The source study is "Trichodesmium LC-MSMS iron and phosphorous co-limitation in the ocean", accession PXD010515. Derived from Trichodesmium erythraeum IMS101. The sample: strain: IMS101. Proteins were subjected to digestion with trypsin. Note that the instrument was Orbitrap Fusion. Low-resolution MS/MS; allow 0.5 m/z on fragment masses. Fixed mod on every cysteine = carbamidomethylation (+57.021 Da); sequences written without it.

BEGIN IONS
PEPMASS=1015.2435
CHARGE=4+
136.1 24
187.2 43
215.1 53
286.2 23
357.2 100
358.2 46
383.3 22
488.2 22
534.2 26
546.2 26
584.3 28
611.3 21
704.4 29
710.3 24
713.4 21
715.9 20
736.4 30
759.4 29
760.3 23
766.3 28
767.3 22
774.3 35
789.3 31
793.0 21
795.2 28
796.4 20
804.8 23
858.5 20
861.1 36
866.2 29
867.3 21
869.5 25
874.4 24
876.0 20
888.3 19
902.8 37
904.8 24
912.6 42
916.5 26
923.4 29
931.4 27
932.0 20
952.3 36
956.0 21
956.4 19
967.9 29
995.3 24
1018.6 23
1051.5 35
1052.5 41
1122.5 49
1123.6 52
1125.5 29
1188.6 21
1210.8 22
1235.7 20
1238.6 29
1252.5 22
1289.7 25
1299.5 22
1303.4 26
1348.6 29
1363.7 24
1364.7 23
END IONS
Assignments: 136.1: immonium Y | 187.2: a2+ | 215.1: b2+ | 286.2: b3+ | 357.2: y3+ | 488.2: y4+ | 584.3: y5-NH3+ | 611.3: b12++ | 759.4: y7+ | 789.3: b8+ | 793.0: b24+++ | 866.2: b26+++ | 888.3: y8+ | 931.4: b19++ | 956.0: y18++ | 1051.5: y9+ | 1122.5: y10+ | 1188.6: b24++ | 1235.7: y11+ | 1289.7: b26-H2O++ | 1348.6: b27++ | 1363.7: y13+ | 1364.7: y13+ M+1
Likeliest peptide: TLATDDN(deam)GHGTHVAGTIAQATNNNYGVAGIAYEASIMPLK
Estimated probability: 0.80